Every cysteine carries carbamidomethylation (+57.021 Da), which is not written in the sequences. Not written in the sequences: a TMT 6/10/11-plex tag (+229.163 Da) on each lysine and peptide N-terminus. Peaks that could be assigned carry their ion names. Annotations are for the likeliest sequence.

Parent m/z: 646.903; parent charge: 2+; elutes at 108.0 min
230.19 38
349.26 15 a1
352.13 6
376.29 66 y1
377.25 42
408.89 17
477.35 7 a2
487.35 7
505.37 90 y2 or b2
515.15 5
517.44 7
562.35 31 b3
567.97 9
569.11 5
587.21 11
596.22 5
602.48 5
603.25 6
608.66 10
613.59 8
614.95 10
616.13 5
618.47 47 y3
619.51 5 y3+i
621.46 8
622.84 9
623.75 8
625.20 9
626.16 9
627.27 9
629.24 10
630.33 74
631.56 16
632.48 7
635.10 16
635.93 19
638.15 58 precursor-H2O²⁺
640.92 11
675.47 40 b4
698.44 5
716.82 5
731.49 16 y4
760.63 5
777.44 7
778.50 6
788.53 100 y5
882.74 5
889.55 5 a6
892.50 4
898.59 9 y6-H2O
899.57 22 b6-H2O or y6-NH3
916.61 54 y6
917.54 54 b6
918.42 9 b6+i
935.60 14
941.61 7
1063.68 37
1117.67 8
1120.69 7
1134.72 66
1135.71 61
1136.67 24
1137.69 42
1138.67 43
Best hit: FQGLIEK
Probability correct: 99%
Could also be: -
Molecular formula: C55[13C]8H103N11[15N]2O15 | Explained intensity: 46% | Backbone bonds with an ion: 5 of 6 | Source protein: M-phase inducer phosphatase 3 (CDC25C, P30307) | Protein positions: 318-324 | Species: Homo sapiens | Residues the ladder does not order: I5-E6

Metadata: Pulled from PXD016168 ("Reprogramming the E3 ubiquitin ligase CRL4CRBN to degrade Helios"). Material from Homo sapiens was analysed. Recorded for this sample: run type: fraction series; strain: Jurkat; material: cells; health: T-cell acute lymphoblastic leukemia cell line; time: 4 hours; tmt channels: vehicle (DMSO) x3, ALV1 1 µM, ALV2 1 µM; fraction: 8. Proteolysis: trypsin. How were the spectra acquired? On Orbitrap Fusion Lumos, using CID. Expect fragment mass errors of up to 0.5 m/z.